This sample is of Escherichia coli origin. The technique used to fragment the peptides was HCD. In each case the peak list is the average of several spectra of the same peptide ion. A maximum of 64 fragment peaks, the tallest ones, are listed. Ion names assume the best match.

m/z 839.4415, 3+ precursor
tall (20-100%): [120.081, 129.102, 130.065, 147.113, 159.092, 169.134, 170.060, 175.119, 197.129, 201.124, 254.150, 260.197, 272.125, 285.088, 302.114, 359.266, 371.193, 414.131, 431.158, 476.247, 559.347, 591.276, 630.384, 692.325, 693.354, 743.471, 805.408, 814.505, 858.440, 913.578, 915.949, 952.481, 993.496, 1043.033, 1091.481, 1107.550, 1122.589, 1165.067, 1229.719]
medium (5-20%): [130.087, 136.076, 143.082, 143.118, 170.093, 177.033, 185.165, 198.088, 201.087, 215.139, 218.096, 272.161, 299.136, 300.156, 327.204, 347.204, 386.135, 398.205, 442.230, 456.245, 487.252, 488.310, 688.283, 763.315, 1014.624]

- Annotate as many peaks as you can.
  129.102  y1-18
130.087  y1-17
147.113  y1
254.150  internal TVA-18
260.197  y2
272.125  internal AAE
272.161  internal TVA
300.156  internal AEV
327.204  internal AIAA
359.266  y3
371.193  internal AAEV
488.310  y4
559.347  y5
630.384  y6
743.471  y7
763.315  b5
814.505  y8
913.578  y9
1014.624  y10
1091.481  b8
1229.719  y12

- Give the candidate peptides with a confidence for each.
  AC[+305.0682]IGIITNPVNTTVAIAAEVLK
Assignment confidence: secure

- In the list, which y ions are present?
  y1, y2, y3, y4, y5, y6, y7, y8, y9, y10 and y12.

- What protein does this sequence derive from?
  Malate dehydrogenase (mdh, P61889), residues 112 to 133.

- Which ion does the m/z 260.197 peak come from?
  Ion y2 is the peak at m/z 260.197: the last 2 residues (LK), charge 1+.